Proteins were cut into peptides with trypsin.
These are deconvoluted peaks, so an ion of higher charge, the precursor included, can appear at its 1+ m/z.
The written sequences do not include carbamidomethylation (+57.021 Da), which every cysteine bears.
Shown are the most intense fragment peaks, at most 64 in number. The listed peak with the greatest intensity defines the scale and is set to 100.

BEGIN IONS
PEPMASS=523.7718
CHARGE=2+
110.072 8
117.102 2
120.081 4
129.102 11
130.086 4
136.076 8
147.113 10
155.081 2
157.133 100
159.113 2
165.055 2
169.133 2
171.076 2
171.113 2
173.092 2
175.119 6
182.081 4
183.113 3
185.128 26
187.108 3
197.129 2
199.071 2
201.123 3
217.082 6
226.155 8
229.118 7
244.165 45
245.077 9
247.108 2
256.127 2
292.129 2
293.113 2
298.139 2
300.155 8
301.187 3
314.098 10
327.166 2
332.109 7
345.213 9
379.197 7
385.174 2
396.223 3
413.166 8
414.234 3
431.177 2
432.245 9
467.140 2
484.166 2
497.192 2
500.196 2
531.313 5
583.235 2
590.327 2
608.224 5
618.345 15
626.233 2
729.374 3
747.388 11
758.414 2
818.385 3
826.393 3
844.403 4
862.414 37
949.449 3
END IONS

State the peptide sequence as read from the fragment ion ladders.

Precursor (2+) at m/z 523.7718: neutral mass 1045.529 Da.

The y-ion series, read from the C-terminus, with a start of 19.018 (water plus a proton):
y1 147.113: +128.095 = K
y2 244.165: +97.052 = P
y3 345.213: +101.048 = T
y4 432.245: +87.032 = S
y5 531.313: +99.068 = V
y6 618.345: +87.032 = S
y7 747.388: +129.043 = E
y8 862.414: +115.026 = D
Step from the final y ion to the whole peptide (MH+): 184.12 = perhaps A + L/I (order unknown)

The b series is read from the N-terminus and starts from a proton (1.007):
b2 185.128: +184.121 = perhaps A + L/I (order unknown)
b3 300.155: +115.027 = D

That gives [gap 184.121]DESVSTPK; these steps do not settle the rest.

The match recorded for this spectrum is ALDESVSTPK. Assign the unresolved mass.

Gap 184.121 -> AL (184.121)
Total: 1045.529 Da calculated, 1045.529 Da from the precursor.

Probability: 0.99
Fragment assignments: 129.102 is y1-H2O | 130.086 is y1-NH3 | 147.113 is y1 | 157.133 is a2 | 159.113 is int SV-CO | 185.128 is b2 | 187.108 is int SV | 199.071 is int ES-H2O | 201.123 is int LD-CO | 217.082 is int ES | 226.155 is y2-H2O | 229.118 is int LD | 244.165 is y2 | 245.077 is int DE | 300.155 is b3 | 314.098 is int DES-H2O | 332.109 is int DES | 345.213 is y3 | 414.234 is y4-H2O | 431.177 is int DESV | 432.245 is y4 | 531.313 is y5 | 618.345 is y6 | 729.374 is y7-H2O | 747.388 is y7 | 844.403 is y8-H2O | 862.414 is y8